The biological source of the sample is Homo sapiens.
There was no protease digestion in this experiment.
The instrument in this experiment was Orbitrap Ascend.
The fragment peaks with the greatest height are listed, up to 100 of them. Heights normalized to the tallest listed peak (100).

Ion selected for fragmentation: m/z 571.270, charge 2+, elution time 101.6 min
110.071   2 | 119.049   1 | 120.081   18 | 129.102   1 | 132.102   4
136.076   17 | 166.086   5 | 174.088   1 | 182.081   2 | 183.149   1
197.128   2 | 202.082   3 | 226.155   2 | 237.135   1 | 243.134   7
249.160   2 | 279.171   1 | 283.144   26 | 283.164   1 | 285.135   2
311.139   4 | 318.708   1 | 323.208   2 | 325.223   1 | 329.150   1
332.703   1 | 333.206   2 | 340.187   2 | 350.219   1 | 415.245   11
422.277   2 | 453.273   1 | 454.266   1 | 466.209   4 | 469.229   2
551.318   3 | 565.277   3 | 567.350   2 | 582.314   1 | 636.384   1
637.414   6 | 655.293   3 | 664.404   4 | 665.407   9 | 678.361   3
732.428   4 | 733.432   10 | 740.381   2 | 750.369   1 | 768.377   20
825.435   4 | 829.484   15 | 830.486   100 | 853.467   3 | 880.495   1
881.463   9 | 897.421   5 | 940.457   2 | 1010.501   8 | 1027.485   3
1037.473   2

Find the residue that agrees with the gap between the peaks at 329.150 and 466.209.
Spacing 137.059 -> histidine (H), residue mass 137.059.

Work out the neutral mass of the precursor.
1140.525 Da, obtained as 2 × (m/z − 1.00728).

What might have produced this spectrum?
NSDFLVHFY
Confidence: 0.99

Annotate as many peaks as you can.
182.081	y1
329.150	y2
466.209	y3
565.277	y4
283.144	y4 2+
678.361	y5
825.435	y6
940.457	y7
1027.485	y8
202.082	b2
311.139	y2-H2O
174.088	a2
350.219	LVH internal
110.071	immonium H
120.081	immonium F
136.076	immonium Y

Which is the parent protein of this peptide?
Ral GTPase-activating protein subunit alpha-2 (RALGAPA2, Q2PPJ7), residues 1032 to 1040.